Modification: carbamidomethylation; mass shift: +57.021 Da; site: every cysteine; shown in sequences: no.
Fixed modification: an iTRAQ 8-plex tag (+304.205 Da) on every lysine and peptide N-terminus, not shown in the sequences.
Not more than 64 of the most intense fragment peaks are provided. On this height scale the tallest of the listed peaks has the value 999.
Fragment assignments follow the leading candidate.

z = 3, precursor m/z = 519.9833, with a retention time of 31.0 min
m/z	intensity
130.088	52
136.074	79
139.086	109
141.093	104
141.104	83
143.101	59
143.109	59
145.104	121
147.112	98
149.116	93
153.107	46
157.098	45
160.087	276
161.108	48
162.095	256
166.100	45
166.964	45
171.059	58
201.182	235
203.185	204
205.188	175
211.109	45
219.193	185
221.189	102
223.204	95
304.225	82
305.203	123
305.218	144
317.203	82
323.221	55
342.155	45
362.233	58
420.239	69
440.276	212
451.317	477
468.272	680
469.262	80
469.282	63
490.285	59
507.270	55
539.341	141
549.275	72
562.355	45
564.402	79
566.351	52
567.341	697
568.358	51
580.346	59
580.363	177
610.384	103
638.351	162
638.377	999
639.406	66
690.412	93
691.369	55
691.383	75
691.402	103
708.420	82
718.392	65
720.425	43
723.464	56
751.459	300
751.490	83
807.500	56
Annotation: 451.317 y1, 580.363 y2, 708.420 y3, 807.500 y4, 468.272 b1, 567.341 b2, 638.377 b3, 751.459 b4, 562.355 y2-H2O, 690.412 y3-H2O, 691.402 y3-NH3, 440.276 a1, 539.341 a2, 610.384 a3, 723.464 a4, 136.074 immonium Y
Peptide call: YVALVQEK
Est. probability: 0.90
Also possible: YVAIVQEK [0.05]
Mass alone cannot separate the I and L versions.
Mods: only the fixed ones
Calculated mass: 1556.9388 Da
Precursor mass error: -6.8 ppm
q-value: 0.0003
Order not fixed by the main ion series: none

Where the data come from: The sample was prepared from Mus musculus. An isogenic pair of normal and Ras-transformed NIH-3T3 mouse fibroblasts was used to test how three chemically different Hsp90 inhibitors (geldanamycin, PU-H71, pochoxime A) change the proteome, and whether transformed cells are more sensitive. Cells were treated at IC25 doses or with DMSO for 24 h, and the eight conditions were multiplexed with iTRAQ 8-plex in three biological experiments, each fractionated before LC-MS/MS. Recorded for this sample: material: cultured fibroblast cells; time: 24 h treatment; medium: DMEM with 10% fetal bovine serum; mixed in run: normal NIH-3T3 and Ras-transformed NIH-3T3 cells treated with vehicle (DMSO), geldanamycin, PU-H71 or pochoxime A. Enzymatic digestion was performed using trypsin. The data come from TripleTOF 5600.